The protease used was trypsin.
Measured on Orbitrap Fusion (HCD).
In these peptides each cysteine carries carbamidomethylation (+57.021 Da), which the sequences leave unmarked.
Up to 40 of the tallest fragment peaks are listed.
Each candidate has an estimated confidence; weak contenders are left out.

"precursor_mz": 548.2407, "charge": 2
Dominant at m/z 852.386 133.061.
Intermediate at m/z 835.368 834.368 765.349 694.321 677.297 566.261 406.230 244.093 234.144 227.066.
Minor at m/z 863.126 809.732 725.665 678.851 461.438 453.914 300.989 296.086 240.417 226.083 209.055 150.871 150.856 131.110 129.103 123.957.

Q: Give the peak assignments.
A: 129.103 y1-18, 226.083 b2-18, 227.066 b2-17, 234.144 y2, 244.093 b2, 406.230 y4, 566.261 y5, 677.297 y6-17, 694.321 y6, 765.349 y7, 834.368 y8-18, 835.368 y8-17, 852.386 y8

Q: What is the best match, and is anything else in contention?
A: DQSAQCTASK [high, 99%]